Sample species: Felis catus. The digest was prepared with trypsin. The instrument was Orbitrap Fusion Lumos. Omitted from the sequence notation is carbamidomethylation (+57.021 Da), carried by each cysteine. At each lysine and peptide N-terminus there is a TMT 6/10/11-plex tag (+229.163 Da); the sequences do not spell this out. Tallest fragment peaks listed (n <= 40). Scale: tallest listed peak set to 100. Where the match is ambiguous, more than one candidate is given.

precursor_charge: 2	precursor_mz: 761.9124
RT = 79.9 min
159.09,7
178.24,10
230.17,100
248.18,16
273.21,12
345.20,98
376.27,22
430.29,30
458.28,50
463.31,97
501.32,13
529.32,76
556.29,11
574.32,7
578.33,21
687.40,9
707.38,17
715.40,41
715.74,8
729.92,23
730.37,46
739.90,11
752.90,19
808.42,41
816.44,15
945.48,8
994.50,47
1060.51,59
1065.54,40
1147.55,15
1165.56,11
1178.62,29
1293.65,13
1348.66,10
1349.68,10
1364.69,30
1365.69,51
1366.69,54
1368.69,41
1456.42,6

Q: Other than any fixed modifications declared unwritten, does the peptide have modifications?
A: Modifications to report: none.

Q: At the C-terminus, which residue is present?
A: It is lysine (K).

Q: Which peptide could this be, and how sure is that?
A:
#1 DIAWTEDSK, probability 99%

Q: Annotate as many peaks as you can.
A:
230.17	whole tag
345.20	b1
463.31	y2
529.32	b3
1060.51	b7
458.28	b2
994.50	y6
808.42	y5
715.40	b4
1065.54	y7
430.29	a2
1178.62	y8
376.27	y1
578.33	y3
752.90	parent-H2O++
707.38	y4
816.44	b5
501.32	a3
687.40	a4
945.48	b6
159.09	imm(W)

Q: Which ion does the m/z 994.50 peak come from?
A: m/z 994.50 is due to y6, that is, the last 6 residues (WTEDSK), charge 1+.

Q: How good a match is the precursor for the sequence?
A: theoretical_mz=761.9113; error=+1.4 ppm.

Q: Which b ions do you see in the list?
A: b1, b2, b3, b4, b5, b6 and b7.